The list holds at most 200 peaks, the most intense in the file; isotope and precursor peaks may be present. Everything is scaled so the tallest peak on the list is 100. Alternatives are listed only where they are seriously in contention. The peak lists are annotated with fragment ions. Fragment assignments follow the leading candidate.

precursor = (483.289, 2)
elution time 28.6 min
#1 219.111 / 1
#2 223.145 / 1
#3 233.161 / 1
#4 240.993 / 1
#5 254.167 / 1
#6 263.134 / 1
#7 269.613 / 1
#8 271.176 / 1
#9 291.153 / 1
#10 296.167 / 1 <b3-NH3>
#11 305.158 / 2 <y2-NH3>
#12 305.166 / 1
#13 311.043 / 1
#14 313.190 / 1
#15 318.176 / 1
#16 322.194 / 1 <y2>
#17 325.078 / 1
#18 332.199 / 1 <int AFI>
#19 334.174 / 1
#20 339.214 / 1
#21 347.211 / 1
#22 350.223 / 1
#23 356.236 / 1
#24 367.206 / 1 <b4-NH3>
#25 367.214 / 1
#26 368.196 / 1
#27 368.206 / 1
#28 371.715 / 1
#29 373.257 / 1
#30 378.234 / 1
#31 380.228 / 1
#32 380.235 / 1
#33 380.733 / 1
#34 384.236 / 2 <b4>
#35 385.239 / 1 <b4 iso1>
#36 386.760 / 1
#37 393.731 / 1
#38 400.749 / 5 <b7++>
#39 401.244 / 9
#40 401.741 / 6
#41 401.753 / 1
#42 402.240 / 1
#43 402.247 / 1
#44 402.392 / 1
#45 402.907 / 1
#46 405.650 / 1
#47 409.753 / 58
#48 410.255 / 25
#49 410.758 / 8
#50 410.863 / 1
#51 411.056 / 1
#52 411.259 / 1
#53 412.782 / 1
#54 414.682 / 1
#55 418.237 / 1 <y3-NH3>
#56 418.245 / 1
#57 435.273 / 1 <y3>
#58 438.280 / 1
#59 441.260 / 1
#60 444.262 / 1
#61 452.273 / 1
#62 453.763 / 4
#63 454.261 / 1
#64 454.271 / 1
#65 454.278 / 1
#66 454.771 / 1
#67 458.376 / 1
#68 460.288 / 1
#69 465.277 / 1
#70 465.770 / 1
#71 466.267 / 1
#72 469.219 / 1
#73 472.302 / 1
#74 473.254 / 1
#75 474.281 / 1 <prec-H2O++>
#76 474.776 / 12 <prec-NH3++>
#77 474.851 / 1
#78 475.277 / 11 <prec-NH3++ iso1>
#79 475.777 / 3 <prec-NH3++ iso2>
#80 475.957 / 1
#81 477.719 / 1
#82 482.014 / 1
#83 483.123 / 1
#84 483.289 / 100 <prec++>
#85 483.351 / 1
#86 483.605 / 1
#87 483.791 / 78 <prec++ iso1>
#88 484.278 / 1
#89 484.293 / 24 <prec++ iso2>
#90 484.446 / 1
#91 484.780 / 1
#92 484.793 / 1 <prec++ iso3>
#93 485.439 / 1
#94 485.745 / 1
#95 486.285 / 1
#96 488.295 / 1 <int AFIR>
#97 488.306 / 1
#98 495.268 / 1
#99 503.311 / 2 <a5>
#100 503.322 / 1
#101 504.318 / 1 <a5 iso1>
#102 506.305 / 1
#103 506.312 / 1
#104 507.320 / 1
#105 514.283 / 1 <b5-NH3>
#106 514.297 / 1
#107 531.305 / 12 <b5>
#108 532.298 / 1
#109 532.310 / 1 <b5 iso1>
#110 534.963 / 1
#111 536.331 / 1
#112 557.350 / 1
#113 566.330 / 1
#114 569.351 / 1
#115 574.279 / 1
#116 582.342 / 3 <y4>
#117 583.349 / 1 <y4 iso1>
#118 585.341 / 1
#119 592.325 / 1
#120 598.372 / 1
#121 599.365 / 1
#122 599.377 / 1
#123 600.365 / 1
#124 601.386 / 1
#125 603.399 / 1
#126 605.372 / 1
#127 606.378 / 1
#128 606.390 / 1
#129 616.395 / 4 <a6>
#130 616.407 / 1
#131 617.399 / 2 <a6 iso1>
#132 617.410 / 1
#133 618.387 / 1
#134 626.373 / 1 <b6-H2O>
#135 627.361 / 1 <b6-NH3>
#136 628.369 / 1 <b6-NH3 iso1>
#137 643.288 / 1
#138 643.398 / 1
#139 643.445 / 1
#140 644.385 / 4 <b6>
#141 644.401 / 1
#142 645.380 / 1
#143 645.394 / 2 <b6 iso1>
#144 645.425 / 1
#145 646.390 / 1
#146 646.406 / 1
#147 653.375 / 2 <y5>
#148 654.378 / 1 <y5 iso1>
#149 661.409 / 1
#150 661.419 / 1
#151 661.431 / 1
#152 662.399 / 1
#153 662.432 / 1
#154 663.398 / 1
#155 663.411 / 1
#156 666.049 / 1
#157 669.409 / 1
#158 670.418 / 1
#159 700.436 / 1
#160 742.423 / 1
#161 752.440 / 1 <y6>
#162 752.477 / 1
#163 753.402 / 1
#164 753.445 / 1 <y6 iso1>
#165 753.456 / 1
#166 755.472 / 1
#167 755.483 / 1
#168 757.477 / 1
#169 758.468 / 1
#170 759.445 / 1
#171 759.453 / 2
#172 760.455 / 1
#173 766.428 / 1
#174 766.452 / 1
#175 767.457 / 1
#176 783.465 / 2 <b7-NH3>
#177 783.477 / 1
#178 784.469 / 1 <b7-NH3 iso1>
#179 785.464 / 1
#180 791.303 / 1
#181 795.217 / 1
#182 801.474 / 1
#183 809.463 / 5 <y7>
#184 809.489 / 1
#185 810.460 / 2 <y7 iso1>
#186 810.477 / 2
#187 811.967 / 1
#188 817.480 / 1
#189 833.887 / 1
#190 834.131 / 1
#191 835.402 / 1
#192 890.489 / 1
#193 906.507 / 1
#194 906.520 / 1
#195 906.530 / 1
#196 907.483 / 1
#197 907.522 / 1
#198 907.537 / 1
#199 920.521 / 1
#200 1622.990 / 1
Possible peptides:
  RGVAFIRF - 65%
  RLNFLRF - 35%
Measured neutral mass: 964.563 Da

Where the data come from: Sample source (organism): Mus musculus. Sample conditions: material: plasma; extract: endogenous peptide extract. The spectra come from peptides that were not subjected to protease digestion. The instrument in this experiment was timsTOF HT.